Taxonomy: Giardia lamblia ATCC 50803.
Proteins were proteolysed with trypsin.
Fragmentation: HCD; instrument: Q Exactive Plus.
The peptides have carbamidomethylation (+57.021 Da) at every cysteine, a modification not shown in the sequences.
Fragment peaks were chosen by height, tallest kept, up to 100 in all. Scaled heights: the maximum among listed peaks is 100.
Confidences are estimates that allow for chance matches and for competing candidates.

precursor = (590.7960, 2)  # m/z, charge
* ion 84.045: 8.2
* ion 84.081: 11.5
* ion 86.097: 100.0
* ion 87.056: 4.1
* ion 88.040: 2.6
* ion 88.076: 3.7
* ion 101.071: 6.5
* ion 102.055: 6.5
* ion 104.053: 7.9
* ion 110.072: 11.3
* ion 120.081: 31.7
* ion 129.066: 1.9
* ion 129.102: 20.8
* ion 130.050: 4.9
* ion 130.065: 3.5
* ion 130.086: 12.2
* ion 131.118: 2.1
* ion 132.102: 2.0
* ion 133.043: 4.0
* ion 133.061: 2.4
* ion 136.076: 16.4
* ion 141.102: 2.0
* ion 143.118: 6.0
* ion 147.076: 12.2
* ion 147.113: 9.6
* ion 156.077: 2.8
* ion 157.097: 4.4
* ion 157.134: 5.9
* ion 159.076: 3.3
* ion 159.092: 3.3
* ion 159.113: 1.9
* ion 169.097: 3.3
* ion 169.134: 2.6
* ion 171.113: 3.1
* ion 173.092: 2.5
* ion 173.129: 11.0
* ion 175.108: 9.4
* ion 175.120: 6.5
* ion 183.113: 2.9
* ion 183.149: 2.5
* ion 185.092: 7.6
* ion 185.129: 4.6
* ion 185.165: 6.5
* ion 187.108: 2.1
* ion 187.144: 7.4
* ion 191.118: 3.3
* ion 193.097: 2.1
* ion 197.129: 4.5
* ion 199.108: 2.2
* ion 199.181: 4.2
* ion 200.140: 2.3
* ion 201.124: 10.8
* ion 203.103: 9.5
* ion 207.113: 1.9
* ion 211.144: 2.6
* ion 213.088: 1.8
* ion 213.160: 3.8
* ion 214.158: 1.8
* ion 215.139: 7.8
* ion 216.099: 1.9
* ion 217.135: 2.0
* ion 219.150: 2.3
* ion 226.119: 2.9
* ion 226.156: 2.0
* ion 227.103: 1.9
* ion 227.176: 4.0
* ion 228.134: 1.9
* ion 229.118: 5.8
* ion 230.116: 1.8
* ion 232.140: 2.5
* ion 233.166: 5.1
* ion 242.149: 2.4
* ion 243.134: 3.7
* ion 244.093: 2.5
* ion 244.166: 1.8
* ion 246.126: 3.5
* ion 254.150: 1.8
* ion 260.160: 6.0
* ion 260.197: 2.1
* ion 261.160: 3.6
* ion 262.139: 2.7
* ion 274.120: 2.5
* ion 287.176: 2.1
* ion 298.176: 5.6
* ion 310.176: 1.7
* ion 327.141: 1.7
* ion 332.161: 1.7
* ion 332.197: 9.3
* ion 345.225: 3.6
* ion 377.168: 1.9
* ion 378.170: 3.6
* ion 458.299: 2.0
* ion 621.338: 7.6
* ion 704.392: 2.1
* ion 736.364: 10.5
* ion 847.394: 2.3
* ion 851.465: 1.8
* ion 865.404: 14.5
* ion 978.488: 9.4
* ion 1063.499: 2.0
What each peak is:
E-H2O immonium: 84.045
L/I immonium: 86.097
D immonium: 88.040
E immonium: 102.055
F immonium: 120.081
a2: 175.108
y1: 175.120
b2-H2O: 185.092
b2: 203.103
y2: 232.140
b3-H2O: 298.176
y3: 345.225
y5: 621.338
y6: 736.364
y7-H2O: 847.394
y7: 865.404
y8: 978.488
Ranked matches:
1. TTIEDFEIGR (prob. 0.99)
Molecular formula: C51H81N13O19
Monoisotopic mass: 1179.5772 Da
Explained intensity: 40%
Organism: Giardia intestinalis